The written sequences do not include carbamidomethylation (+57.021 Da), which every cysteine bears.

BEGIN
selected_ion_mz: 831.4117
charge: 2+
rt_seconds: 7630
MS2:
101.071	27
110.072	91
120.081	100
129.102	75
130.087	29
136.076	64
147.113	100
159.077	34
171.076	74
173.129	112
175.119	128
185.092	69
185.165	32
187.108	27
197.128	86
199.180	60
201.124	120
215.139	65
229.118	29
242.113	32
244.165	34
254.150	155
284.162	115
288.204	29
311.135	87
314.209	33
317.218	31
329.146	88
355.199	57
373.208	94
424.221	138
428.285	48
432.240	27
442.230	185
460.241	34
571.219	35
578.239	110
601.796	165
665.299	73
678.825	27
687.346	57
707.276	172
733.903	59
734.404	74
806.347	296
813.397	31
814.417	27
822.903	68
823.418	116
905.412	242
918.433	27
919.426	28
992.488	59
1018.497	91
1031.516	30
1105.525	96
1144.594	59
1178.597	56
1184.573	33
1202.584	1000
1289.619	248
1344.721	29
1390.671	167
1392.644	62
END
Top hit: ASITSPSLVVECGGER
Confidence: very high
Runners-up: none
Modifications: only the fixed ones
Calculated mass: 1660.8090 Da
Error: -0.1 ppm
Interpreted peaks:
- y1+, 175.12
- y5+, 578.24
- y6+, 707.28
- y7+, 806.35
- y8+, 905.41
- y9+, 1018.50
- y10+, 1105.53
- y11+, 1202.58
- y11++, 601.80
- y12+, 1289.62
- y13+, 1390.67
- b2+, 159.08
- b4+, 373.21
- b5+, 460.24
- y11-H2O+, 1184.57
- b3-H2O+, 254.15
- b4-H2O+, 355.20
- b5-H2O+, 442.23
- a3+, 244.17
- parent-NH3++, 822.90
- internal SI-CO, 173.13
- internal SP, 185.09
- internal IT-H2O, 197.13
- internal SI, 201.12
- internal IT, 215.14
- internal VE, 229.12

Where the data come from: Sample origin: Homo sapiens. Conditions of this sample: material: cell line; strain: OVISE. Ions fragmented via HCD.